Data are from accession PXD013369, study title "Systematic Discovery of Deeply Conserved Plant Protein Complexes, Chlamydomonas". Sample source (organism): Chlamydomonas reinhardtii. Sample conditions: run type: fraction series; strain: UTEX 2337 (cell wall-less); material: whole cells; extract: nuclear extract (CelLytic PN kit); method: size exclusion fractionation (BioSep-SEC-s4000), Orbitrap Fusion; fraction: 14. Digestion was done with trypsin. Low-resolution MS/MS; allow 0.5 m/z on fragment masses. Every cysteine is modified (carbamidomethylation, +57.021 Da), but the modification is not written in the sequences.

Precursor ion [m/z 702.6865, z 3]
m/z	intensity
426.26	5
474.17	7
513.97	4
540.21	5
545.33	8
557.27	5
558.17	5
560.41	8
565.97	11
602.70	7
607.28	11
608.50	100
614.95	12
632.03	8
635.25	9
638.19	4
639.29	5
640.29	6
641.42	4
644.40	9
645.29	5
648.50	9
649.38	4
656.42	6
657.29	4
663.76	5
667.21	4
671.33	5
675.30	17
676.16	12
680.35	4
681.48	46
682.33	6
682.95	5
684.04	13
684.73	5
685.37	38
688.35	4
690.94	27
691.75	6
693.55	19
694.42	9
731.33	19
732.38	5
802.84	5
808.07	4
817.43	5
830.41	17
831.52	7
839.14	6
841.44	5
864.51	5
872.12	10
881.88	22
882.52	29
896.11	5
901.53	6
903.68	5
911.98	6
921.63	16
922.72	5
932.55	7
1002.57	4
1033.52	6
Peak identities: y3 (426.26); y4 (557.27); y15^3 (614.95); y10^2 (644.40); y16^3 (648.50); y6 (817.43); y14^2 (872.12); y15^2 (921.63)
Proposed peptide: YTVNNVKDLELLM(ox)MHNR - very likely, 85%; YTVNNVKDLELLMM(ox)HNR - long shot, 5%
Same sequence; the site is what is uncertain.
PTMs: oxidation on M13 | Molecular formula: C90H148N26O28S2 | Calculated mass: 2105.0398 Da | Precursor mass error: -1.0 ppm | Cleavages seen: 7 of 16 | From protein: Uncharacterized protein (CHLRE_06g289550v5, A8J2G4) | Residues: 75-91